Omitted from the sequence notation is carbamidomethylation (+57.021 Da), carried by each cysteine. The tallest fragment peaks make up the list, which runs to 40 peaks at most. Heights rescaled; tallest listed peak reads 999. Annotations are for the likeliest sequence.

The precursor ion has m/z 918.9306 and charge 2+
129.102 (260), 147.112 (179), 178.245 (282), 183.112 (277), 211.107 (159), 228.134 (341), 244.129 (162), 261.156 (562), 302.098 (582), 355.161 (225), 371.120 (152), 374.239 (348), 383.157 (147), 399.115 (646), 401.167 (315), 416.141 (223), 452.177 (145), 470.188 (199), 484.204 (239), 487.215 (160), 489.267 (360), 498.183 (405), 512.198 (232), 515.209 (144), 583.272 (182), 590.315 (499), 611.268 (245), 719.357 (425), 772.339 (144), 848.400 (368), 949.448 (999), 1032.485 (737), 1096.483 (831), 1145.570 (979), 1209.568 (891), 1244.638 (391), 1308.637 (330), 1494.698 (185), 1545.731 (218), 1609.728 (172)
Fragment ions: y1 (147.112), y2 (261.156), y3 (374.239), y4 (489.267), y5 (590.315), y6 (719.357), y7 (848.400), y8 (949.448), y9 (1096.483), y10 (1209.568), y11 (1308.637), y13 (1494.698), y14 (1609.728), b2 (228.134), y1-H2O (129.102), y2-NH3 (244.129), y9-CH4SO (1032.485), y10-CH4SO (1145.570), y11-CH4SO (1244.638), y14-CH4SO (1545.731), b2-NH3 (211.107), b4-NH3 (383.157), b5-NH3 (512.198), b6-NH3 (611.268), internal N(+0.98)GE (302.098), internal N(+0.98)GEV (401.167), internal NN(+0.98)GE (416.141)
Ranked matches: {"INN(+0.98)GEVLM(+15.99)TEETDLNK": "99%"}
Modifications: deamidation on N3 and oxidation on M8
Formula: C75H125N19O32S
Precursor mass error: +0.4 ppm
Matched intensity: 78%
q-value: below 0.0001
Neutral mass: 1835.847 Da
Order not fixed by the main ion series: I1-N2, G4-E5

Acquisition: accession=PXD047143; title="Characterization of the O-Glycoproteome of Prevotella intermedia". The sample was sourced from Prevotella intermedia ATCC 25611 = DSM 20706. Enzyme used for proteolysis: trypsin. Instrument used: Orbitrap Fusion Lumos.